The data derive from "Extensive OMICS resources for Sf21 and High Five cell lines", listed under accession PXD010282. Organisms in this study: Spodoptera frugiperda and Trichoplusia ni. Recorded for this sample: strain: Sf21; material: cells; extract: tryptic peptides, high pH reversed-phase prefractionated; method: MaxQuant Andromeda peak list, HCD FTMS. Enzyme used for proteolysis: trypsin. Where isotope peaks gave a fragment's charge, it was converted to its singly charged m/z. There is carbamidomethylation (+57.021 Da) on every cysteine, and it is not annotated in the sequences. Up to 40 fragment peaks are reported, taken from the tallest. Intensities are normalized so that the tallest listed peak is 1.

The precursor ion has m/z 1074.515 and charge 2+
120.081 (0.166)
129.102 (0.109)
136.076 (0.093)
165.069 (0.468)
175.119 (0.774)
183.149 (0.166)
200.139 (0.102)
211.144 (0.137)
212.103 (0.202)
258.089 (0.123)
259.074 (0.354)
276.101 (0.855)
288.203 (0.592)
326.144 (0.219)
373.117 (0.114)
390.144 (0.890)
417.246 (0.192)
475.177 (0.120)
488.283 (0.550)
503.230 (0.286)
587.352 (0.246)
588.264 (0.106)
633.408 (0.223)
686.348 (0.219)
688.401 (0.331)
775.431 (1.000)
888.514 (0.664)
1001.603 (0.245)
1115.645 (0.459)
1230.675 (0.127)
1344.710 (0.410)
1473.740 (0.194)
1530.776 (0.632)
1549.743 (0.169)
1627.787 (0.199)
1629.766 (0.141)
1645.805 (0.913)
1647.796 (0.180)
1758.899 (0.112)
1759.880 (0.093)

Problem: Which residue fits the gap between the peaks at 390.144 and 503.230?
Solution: Measured gap 113.086 versus residue mass 113.084: a match to leucine or isoleucine (L/I).

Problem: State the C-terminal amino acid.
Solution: That is arginine (R).

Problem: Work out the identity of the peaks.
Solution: 175.119 = y1 | 212.103 = b2-64 | 258.089 = b2-18 | 259.074 = b2-17 | 276.101 = b2 | 288.203 = y2 | 326.144 = b3-64 | 373.117 = b3-17 | 390.144 = b3 | 417.246 = y3 | 488.283 = y4 | 503.230 = b4 | 587.352 = y5 | 688.401 = y6 | 775.431 = y7 | 888.514 = y8 | 1001.603 = y9 | 1115.645 = y10 | 1230.675 = y11 | 1344.710 = y12 | 1530.776 = y14 | 1627.787 = y15-18 | 1645.805 = y15 | 1758.899 = y16

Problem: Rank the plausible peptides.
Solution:
- M[Oxidation]QNLN[Deamidated]GENDNLLSTVAELR | confident, 99%

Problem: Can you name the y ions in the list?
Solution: y1, y2, y3, y4, y5, y6, y7, y8, y9, y10, y11, y12, y14, y15 and y16.